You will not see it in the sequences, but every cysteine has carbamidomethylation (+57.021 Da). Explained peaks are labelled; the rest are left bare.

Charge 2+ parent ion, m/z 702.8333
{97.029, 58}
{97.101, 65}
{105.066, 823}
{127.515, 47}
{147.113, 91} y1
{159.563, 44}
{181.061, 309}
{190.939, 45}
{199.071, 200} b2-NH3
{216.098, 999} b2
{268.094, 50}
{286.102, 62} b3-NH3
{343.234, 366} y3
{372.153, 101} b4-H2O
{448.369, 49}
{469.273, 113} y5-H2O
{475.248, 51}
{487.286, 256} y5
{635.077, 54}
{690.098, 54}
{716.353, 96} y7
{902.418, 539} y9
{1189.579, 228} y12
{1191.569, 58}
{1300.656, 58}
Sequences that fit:
1) SQSSIADNN[Deamidated]GSPVK (confidence 0.80)
2) SQSSIADN[Deamidated]NGSPVK (confidence 0.10)
Same sequence; the site is what is uncertain.

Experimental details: Proteins were proteolysed with trypsin. The instrument was Q Exactive Plus. Peaks come from MaxQuant's processed lists, in which most multiply charged fragments are given as 1+.